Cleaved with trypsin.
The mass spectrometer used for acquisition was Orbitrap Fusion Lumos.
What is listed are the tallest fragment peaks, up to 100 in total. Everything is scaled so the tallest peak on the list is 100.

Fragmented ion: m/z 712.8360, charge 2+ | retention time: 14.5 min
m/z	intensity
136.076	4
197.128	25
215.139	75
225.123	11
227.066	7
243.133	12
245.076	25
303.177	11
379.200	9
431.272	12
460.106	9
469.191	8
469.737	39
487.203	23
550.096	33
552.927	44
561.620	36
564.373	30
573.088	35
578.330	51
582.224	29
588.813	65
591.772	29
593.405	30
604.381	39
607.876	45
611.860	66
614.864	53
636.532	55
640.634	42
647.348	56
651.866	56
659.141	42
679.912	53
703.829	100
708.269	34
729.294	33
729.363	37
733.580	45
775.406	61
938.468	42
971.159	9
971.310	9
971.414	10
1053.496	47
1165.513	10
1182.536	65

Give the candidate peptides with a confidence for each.
1) EIEDYQSEKGAR - 0.99

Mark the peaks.
136.076 immonium Y, 215.139 a_2, 225.123 b_2-H2O, 243.133 b_2, 303.177 y_3, 379.200 y_7-H2O²⁺, 431.272 y_4, 469.191 b_4-H2O, 469.737 y_8²⁺, 487.203 b_4, 591.772 y_10²⁺, 647.348 y_6, 703.829 p-H2O²⁺, 775.406 y_7, 938.468 y_8, 1053.496 y_9, 1165.513 y_10-NH3, 1182.536 y_10